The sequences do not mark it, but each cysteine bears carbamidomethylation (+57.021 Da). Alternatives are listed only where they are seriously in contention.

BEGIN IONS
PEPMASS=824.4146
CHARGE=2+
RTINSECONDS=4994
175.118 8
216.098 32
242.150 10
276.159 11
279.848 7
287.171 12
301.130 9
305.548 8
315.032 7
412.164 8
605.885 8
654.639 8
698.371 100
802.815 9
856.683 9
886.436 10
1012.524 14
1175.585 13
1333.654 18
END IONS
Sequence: SGAVGTYSNIPPEVEK
Confidence: fairly confident
Runners-up: none found
PTMs: none
Chemical formula: C72H114N18O26
Calculated monoisotopic mass: 1646.8152 Da
Share of listed intensity explained: 63%
Backbone bonds with an ion: 6 of 15
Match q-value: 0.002
From protein: Adenylosuccinate lyase (purB, O66856)
Location: 184-199
Measured neutral mass: 1646.815 Da
Peptide ends: one end was not made by the enzyme
Order not fixed by the main ion series: S1-A3, G5-T6, S8-I10, P11-V14, E15-K16
Fragment annotation:
698.371 y6
216.098 b3
1333.654 y12
1012.524 y9
1175.585 y10
276.159 y2

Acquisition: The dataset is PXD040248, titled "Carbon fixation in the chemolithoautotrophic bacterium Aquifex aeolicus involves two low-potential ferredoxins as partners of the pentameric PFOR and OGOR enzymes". Organism of origin: Aquifex aeolicus. Conditions of this sample: strain: VF5; material: cells; medium: SME mineral medium with thiosulfate under H2/CO2; time: late exponential phase; extract: total protein extract (5% SDS), S-Trap digestion. The digest was prepared with trypsin. Instrument used: Q Exactive. Fragmentation used: HCD.